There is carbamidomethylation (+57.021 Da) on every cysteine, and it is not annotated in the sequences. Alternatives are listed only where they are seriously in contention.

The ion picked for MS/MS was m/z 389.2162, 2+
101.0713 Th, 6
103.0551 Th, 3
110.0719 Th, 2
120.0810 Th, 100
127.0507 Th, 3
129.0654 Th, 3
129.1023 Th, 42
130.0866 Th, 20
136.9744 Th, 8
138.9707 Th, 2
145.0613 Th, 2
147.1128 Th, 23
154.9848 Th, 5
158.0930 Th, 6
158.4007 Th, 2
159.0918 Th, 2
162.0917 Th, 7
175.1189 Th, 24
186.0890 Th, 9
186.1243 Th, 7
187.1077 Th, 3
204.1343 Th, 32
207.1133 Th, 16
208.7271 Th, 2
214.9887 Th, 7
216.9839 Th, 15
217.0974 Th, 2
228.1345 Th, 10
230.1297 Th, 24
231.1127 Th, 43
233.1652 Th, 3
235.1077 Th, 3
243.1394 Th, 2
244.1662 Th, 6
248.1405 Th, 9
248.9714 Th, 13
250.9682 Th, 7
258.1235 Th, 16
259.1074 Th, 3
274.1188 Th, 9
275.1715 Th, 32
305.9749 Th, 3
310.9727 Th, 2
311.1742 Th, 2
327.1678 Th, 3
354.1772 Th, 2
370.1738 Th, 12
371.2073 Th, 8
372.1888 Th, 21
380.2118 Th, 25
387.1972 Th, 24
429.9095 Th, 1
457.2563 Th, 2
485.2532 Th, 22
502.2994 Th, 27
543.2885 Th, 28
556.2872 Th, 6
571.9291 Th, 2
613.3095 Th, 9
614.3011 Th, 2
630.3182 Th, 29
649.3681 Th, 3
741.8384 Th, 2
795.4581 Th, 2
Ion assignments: {"y1 +K": 147.1128, "y2 +G": 204.1343, "y3 +A": 275.1715, "y5 +LN": 502.2994, "y6 +F": 649.3681, "y1-H2O": 129.1023, "y1-NH3": 130.0866, "y2-H2O": 186.1243, "y2-NH3": 187.1077, "y5-NH3^2": 243.1394, "b2-H2O": 258.1235, "b2-NH3": 259.1074, "b3-H2O": 371.2073, "b3-NH3": 372.1888, "b4-H2O": 485.2532, "b5-H2O": 556.2872, "b6-H2O": 613.3095, "a1": 101.0713, "a2": 248.1405, "p-H2O^2": 380.2118, "AG internal": 129.0654, "NA-CO internal": 158.0930, "NA internal": 186.0890, "LN internal": 228.1345, "imm. F": 120.0810}
Shortlist: {"QFLNAGK": "99%"}
Mods: none | Chemical formula: C35H56N10O10 | Calculated mass: 776.4181 Da | Error: -0.3 ppm | Taxon: Homo sapiens | Neutral mass: 776.418 Da

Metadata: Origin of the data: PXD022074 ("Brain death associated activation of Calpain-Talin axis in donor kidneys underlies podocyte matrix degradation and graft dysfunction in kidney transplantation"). The biological material was derived from Homo sapiens. Experimental condition: run type: fraction series; material: kidney cortex biopsy, pooled; fraction: gel slice 16. The peptides result from digestion with trypsin. Acquisition instrument: Q Exactive HF.